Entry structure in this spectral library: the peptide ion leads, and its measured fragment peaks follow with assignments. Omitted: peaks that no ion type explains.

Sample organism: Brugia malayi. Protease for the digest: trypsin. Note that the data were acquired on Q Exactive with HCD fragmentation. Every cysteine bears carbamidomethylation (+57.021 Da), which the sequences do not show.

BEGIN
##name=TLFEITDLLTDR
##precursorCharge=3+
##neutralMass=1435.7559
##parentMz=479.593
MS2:
102.055 = 4 imm(E)
112.087 = 5 imm(R-NH3)
120.081 = 79 imm(F)
157.108 = 2 y1-H2O
158.092 = 15 y1-NH3
175.119 = 71 y1
187.144 = 100 a2
189.087 = 5 internal-TD-CO
197.128 = 11 b2-H2O
199.071 = 3 internal-TD-H2O
199.180 = 7 internal-LL-CO
201.123 = 13 internal-DL-CO
215.139 = 49 b2
217.082 = 10 internal-TD
225.123 = 3 internal-EI-H2O
227.176 = 4 internal-LL
229.118 = 6 internal-DL
233.165 = 4 internal-LF-CO
243.134 = 3 internal-EI
249.123 = 32 internal-FE-CO
252.643 = 4 y4++
261.159 = 4 internal-LF
273.119 = 10 y2-NH3
277.118 = 45 internal-FE
290.146 = 14 y2
309.183 = 2 y5++
312.154 = 5 internal-ITD-H2O
330.165 = 8 internal-ITD
344.198 = 6 b3-H2O
362.207 = 13 b3
373.183 = 2 y3-H2O
374.167 = 6 y3-NH3
390.201 = 12 internal-LFE
391.193 = 97 y3
459.208 = 3 internal-EITD
463.256 = 3 a4
473.239 = 9 b4-H2O
486.268 = 9 y4-H2O
487.250 = 4 y4-NH3
491.249 = 24 b4
504.277 = 75 y4
576.338 = 4 a5
604.334 = 9 b5
617.362 = 22 y5
687.369 = 2 b6-H2O
732.387 = 18 y6
802.397 = 6 b7-H2O
815.427 = 7 y7-H2O
820.407 = 13 b7
833.436 = 10 y7
915.481 = 4 b8-H2O
928.505 = 2 y8-H2O
929.508 = 2 y8-H2O iso1
946.519 = 8 y8
END
Posterior probability: 99%

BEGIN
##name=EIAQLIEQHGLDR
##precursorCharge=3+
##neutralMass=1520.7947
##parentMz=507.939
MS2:
101.071 = 14 imm(Q)
102.055 = 16 a1
110.071 = 53 imm(H)
175.118 = 53 y1
215.138 = 100 a2
243.133 = 17 b2
296.159 = 18 b3-H2O
313.186 = 21 internal-IAQ
427.707 = 16 y7++
460.250 = 43 y4
484.250 = 33 y8++
540.791 = 41 y9++
596.308 = 25 y10-NH3++
597.307 = 34 y5
640.338 = 24 y11++
725.365 = 18 y6
854.408 = 40 y7
967.492 = 20 y8
END
Posterior probability: 99%

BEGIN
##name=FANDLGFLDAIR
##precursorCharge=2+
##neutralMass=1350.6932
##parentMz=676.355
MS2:
120.081 = 100 imm(F)
143.118 = 26 internal-LG-CO
157.133 = 5 internal-AI-CO
158.092 = 6 y1-NH3
159.076 = 4 internal-DA-CO
171.113 = 17 internal-LG
175.119 = 20 y1
177.102 = 4 internal-GF-CO
185.128 = 2 internal-AI
186.087 = 3 internal-AN
187.071 = 2 internal-DA
191.118 = 22 a2
201.123 = 17 internal-DL-CO
202.082 = 3 internal-ND-CO
205.097 = 3 internal-GF
219.113 = 13 b2
229.118 = 6 internal-DL
230.077 = 8 internal-ND
233.165 = 2 internal-FL-CO
261.159 = 2 internal-FL
271.176 = 3 y2-NH3
286.139 = 2 internal-DLG
288.203 = 2 y2
300.155 = 4 internal-LDA
301.114 = 7 internal-AND
318.180 = 3 internal-LGF
333.155 = 5 b3
343.161 = 4 internal-NDL
359.240 = 22 y3
376.185 = 3 internal-FLD
433.207 = 2 internal-DLGF
448.182 = 7 b4
457.240 = 2 y4-NH3
474.267 = 7 y4
587.350 = 11 y5
734.418 = 9 y6
791.440 = 46 y7
904.524 = 15 y8
1019.554 = 7 y9
1133.596 = 7 y10
END
Posterior probability: 99%

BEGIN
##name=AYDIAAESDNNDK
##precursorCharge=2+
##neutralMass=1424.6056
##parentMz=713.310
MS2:
115.086 = 7 internal-AA-CO
129.102 = 5 y1-H2O
130.086 = 5 y1-NH3
136.075 = 100 imm(Y)
143.081 = 4 internal-AA
147.112 = 4 y1
185.128 = 4 internal-IA
201.122 = 29 internal-DI-CO
207.112 = 92 a2
229.093 = 4 internal-NN
229.117 = 15 internal-DI
235.106 = 41 b2
262.138 = 7 y2
279.096 = 22 internal-YD
300.154 = 12 internal-DIA
350.133 = 94 b3
359.154 = 4 y3-NH3
371.191 = 15 internal-DIAA
376.180 = 11 y3
435.221 = 18 a4
463.215 = 16 b4
490.223 = 12 y4
534.253 = 5 b5
605.247 = 11 y5
605.291 = 5 b6
692.283 = 32 y6
821.326 = 28 y7
892.361 = 52 y8
963.398 = 51 y9
1076.477 = 7 y10
1191.500 = 7 y11
END
Posterior probability: 99%

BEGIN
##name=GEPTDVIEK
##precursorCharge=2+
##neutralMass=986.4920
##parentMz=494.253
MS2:
102.055 = 16 imm(E)
129.102 = 17 y1-H2O
130.086 = 14 y1-NH3
147.112 = 18 y1
159.076 = 39 a2
171.112 = 14 internal-PT-CO
181.096 = 4 internal-PT-H2O
187.071 = 24 b2
199.107 = 5 internal-PT
217.081 = 10 internal-TD
243.133 = 3 internal-IE
258.144 = 13 y2-H2O
276.154 = 11 y2
296.122 = 10 internal-PTD-H2O
314.133 = 36 internal-PTD
316.149 = 12 internal-TDV
389.238 = 10 y3
401.220 = 100 y7++
413.202 = 18 internal-PTDV
488.307 = 3 y4
603.332 = 9 y5
704.381 = 19 y6
801.432 = 35 y7
END
Posterior probability: 99%